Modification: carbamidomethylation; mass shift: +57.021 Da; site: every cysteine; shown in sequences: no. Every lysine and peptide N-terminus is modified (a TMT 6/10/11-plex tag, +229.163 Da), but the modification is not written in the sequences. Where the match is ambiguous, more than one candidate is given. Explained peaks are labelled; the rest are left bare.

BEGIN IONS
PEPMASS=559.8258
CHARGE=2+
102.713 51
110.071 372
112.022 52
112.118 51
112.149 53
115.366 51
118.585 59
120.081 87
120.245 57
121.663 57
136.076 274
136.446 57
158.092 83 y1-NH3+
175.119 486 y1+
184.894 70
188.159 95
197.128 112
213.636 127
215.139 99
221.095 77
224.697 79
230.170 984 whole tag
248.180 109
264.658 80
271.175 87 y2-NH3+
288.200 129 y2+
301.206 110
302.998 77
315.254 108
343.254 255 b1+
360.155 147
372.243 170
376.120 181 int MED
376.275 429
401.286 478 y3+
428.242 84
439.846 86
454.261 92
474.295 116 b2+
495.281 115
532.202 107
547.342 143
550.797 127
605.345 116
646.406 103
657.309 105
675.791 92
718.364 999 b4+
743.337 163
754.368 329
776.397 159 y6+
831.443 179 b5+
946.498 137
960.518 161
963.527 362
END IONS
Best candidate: IMEDIIR - strong
Modifications: only the fixed ones
Calculated monoisotopic mass: 1117.6368 Da
Matched intensity: 43%
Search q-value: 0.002
Protein match: Protein mono-ADP-ribosyltransferase PARP14 (PARP14, Q460N5)
Location: 1107-1113
Taxon: Homo sapiens

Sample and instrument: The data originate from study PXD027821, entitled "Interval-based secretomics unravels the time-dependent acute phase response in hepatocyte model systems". Taxon: Homo sapiens. The study measures time-resolved protein secretion of the hepatocyte cell lines HepG2 and HepaRG after acute-phase stimulation with IL1b or IL6, using short serum-free collection windows over several days. It also tests ADAM and matrix metalloprotease inhibitors, such as TAPI-0, for their effect on cell surface shedding. Samples were multiplexed with TMT labels. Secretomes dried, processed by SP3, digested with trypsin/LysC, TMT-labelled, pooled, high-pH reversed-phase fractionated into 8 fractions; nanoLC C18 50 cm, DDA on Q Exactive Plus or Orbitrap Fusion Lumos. Sample conditions: material: secretome (cell culture supernatant). enzyme=trypsin.